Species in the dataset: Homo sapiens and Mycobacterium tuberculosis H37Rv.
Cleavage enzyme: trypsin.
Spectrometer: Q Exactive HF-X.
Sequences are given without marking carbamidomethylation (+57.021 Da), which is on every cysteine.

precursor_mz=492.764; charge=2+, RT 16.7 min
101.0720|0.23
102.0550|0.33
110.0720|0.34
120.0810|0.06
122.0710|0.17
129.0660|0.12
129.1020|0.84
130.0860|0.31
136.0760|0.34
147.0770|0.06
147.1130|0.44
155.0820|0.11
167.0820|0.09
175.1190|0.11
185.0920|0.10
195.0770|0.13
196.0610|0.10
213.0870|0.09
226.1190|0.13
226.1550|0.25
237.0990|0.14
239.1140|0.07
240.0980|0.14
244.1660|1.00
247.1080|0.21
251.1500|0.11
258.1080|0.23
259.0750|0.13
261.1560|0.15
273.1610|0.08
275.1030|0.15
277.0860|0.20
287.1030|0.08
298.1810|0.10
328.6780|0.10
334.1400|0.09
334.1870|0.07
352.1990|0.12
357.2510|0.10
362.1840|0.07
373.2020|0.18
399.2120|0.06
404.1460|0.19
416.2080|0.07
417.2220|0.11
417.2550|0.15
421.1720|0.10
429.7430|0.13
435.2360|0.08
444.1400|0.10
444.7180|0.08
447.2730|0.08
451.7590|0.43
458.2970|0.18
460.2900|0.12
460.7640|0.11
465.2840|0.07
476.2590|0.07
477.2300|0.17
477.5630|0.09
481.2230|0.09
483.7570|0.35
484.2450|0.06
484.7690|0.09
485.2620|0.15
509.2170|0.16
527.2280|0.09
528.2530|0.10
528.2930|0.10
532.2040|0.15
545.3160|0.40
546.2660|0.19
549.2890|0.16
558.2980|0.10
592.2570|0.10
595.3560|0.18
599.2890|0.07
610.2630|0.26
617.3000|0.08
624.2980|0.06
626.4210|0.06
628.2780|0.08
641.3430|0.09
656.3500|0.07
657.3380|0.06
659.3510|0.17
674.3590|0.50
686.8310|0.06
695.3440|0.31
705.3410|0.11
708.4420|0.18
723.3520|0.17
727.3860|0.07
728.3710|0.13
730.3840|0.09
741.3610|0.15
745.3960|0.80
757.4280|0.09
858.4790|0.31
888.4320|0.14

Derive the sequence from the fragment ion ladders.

Precursor: m/z 492.764; charge: 2+; neutral mass: 983.513 Da.

Here is the y series, read from the C-terminus and starting from water plus a proton (19.018):
y1 147.1130: +128.0952 = K
y2 244.1660: +97.0530 = P
y3 357.2510: +113.0850 = L/I
y4 458.2970: +101.0460 = T
y5 595.3560: +137.0590 = H
y6 708.4420: +113.0860 = L/I
What remains between the final y ion and the whole peptide (MH+)? 276.08 = possibly E + M(+15.99) (order not shown)

With a proton (1.007) as the starting point, the b ladder from the N-terminus reads:
b2 277.0860: +276.0787 = possibly E + M(+15.99) (order not shown)
b4 527.2280: +250.1420 = possibly H + L/I (order not shown)
b5 628.2780: +101.0500 = T
b6 741.3610: +113.0830 = L/I
MH+ less water exceeds the last b ion by 225.15, corresponding to possibly K + P (order not shown)

So far the sequence reads [276.0787 Da]LHTLPK, with masses in place of the unread parts. I and L are not distinguished.

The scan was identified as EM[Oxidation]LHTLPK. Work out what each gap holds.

EM[Oxidation] accounts for the 276.0787 gap (calc. 276.078).
Calculated mass 983.511 Da; observed 983.513 Da.

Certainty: 99%
Fragment ions: 244.1660 -> y2, 129.1020 -> y1-18, 147.1130 -> y1, 483.7570 -> prec-18(2+), 110.0720 -> imm(H), 102.0550 -> a1, 130.0860 -> y1-17, 610.2630 -> b5-18, 226.1550 -> y2-18, 277.0860 -> b2, 708.4420 -> y6, 458.2970 -> y4, 595.3560 -> y5, 723.3520 -> b6-18, 509.2170 -> b4-18, 741.3610 -> b6, 259.0750 -> b2-18, 352.1990 -> int(LHT), 460.7640 -> prec-64(2+), 357.2510 -> y3, 298.1810 -> y5(2+), 527.2280 -> b4, 213.0870 -> b2-64, 628.2780 -> b5, 465.2840 -> int(LHTL), 362.1840 -> b6-18(2+), 334.1870 -> int(LHT-18), 484.2450 -> prec-17(2+)